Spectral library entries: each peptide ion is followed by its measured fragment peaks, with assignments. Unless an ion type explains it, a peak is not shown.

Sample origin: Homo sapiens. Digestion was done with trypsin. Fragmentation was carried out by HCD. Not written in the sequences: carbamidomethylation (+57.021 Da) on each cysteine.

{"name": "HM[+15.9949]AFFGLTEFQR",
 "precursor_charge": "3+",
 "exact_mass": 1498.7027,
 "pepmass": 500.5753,
 "data": [[110.072,266,"Imm-H"],[120.081,896,"Imm-F"],[158.093,39,"y1-NH3"],[175.119,252,"y1"],[203.104,77,"internal TE-CO"],[221.105,39,"b2-CH4SO"],[231.098,179,"internal TE"],[285.102,92,"b2"],[286.151,55,"y2-NH3"],[303.179,149,"y2"],[331.665,37,"y5-H2O++"],[340.671,49,"y5++"],[356.141,181,"b3"],[439.214,60,"b4-CH4SO"],[450.247,881,"y3"],[475.212,57,"a4"],[503.207,486,"b4"],[561.277,148,"y4-H2O"],[579.290,668,"y4"],[643.302,190,"b6-CH4SO"],[650.275,198,"b5"],[663.312,52,"b11++"],[680.335,999,"y5"],[707.299,891,"b6"],[793.412,71,"y6"],[820.384,163,"b7"],[832.431,186,"y7-H2O"],[850.445,84,"y7"]]}
Reliability: 0.99

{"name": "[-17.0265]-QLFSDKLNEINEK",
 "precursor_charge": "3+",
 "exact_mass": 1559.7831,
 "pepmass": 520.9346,
 "data": [[102.055,39,"Imm-E"],[120.081,999,"Imm-F"],[129.102,350,"y1-H2O"],[130.086,50,"y1-NH3"],[147.113,76,"y1"],[197.129,185,"a2"],[207.112,44,"b2-H2O"],[215.139,164,"internal EI-CO"],[216.098,21,"internal NE-CO"],[225.124,67,"b2"],[228.134,22,"internal LN"],[235.107,20,"internal FS"],[243.134,253,"internal EI"],[244.093,44,"internal NE"],[244.129,33,"internal DK"],[258.145,37,"y2-H2O"],[276.156,34,"y2"],[357.175,38,"internal LNE"],[372.190,21,"b3"],[373.170,31,"y3-NH3"],[390.199,92,"y3"],[444.242,35,"internal SDKL"],[494.278,49,"y8++"],[503.280,58,"y4"],[543.275,18,"y9-NH3++"],[551.789,31,"y9++"],[586.800,32,"y10-NH3++"],[595.306,89,"y10++"],[632.326,37,"y5"],[729.336,20,"y6-NH3"],[746.368,87,"y6"],[859.452,82,"y7"]]}
Reliability: 0.99

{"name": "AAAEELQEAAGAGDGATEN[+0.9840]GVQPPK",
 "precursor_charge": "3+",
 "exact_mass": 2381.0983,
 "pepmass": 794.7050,
 "data": [[101.071,192,"Imm-Q"],[102.055,115,"Imm-E"],[115.087,110,"a2"],[129.102,108,"y1-H2O"],[143.082,194,"b2"],[186.087,93,"internal GAG"],[214.119,93,"b3"],[244.094,88,"internal AGD"],[244.165,158,"y2"],[272.124,103,"internal AAE"],[341.218,999,"y3"],[343.162,113,"b4"],[585.290,142,"b6"],[625.370,206,"y6"],[740.397,236,"y7"],[842.389,166,"b8"],[869.435,130,"y8"],[913.426,158,"b9"],[970.487,265,"y9"],[984.465,99,"b10"],[1098.539,130,"y11"],[1270.588,100,"y13"]]}
Reliability: 0.98